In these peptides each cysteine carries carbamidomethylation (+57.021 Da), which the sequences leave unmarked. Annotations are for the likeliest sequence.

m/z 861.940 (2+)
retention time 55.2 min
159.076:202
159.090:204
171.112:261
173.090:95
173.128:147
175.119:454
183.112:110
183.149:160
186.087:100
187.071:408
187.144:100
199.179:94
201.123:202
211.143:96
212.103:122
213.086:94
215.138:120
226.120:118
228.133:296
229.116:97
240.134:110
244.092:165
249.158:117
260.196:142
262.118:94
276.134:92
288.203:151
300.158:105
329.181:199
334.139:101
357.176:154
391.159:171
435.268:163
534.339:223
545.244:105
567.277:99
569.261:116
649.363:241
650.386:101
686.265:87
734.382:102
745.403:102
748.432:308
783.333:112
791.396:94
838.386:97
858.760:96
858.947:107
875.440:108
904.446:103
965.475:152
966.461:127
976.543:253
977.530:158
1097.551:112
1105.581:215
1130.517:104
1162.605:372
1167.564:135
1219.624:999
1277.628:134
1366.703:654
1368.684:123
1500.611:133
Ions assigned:
  175.119 y1 +R
  288.203 y2 +L
  435.268 y3 +F
  534.339 y4 +V
  649.363 y5 +D
  748.432 y6 +V
  976.543 y8 +DL
  1105.581 y9 +E
  1162.605 y10 +G
  1219.624 y11 +G
  1366.703 y12 +F
  171.112 b2 +GI
  228.133 b3 +G
  357.176 b4 +E
  329.181 a4
  159.076 internal GE-CO
  187.071 internal GE
  201.123 internal DL-CO
  229.116 internal DL
  244.092 internal GGE
  262.118 internal FGG
  334.139 internal GEF
  391.159 internal GEFG
Best hit: GIGEFGGEDLVDVFLR
Confidence: firm
Mods: none
Elemental formula: C78H119N19O25
Monoisotopic mass: 1721.8625 Da
Matched intensity: 57%
Bond coverage: 13 of 15
Neutral mass: 1721.865 Da
Order not shown by the fragments: G1-I2, D9-L10

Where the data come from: Sample: Nicotiana benthamiana. The study asks how TOR kinase regulates the chloroplast ppGpp synthase RSH3. Proteomic runs in Nicotiana benthamiana leaves test proximity labelling of proteins by TurboID-LST8 against a TurboID-YFP control (with or without co-expressed RSH3-GFP, 30 min or 2 h biotin). They also map phosphosites on immunoprecipitated RSH3 N-terminal region-GFP after TOR inhibition with AZD-8055 or a mock control. Proteins were subjected to digestion with trypsin. Instrument used: Q Exactive. Fragmentation used: HCD.